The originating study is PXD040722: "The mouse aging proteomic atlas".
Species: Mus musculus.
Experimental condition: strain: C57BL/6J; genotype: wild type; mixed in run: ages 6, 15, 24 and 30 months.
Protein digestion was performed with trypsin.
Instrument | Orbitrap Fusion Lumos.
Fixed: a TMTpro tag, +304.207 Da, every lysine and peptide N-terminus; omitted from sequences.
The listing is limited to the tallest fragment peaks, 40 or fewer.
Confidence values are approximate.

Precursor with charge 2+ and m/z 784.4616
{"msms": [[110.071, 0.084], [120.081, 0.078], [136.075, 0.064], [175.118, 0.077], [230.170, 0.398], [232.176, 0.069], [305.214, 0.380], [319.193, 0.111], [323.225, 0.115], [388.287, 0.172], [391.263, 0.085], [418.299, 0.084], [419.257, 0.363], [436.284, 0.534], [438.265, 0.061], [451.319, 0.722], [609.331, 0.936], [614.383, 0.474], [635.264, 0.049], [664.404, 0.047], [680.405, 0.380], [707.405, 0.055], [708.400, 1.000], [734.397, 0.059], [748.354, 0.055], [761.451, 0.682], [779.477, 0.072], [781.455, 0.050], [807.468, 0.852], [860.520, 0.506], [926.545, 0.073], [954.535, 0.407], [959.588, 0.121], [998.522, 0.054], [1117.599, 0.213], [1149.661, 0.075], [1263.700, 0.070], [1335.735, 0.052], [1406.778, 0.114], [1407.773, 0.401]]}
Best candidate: NW[Trp->Kynurenin]VVFYK
How sure: 0.90
Other contenders: none in contention
PTMs: oxidation to kynurenine on W2
Mass error: +2.0 ppm
Intensity explained: 73%
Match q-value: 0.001
Protein match: von Willebrand factor A domain-containing protein 8 (Vwa8, Q8CC88)
Position in protein: 1237-1243
Precursor neutral mass: 1566.909 Da
Order not shown by the fragments: none
Explained peaks: 451.319 is y1; 614.383 is y2; 761.451 is y3; 860.520 is y4; 959.588 is y5; 1149.661 is y6; 419.257 is b1; 609.331 is b2; 708.400 is b3; 807.468 is b4; 954.535 is b5; 1117.599 is b6; 391.263 is a1; 680.405 is a3; 779.477 is a4; 926.545 is a5; 120.081 is F immonium; 136.075 is Y immonium; 305.214 is intact tag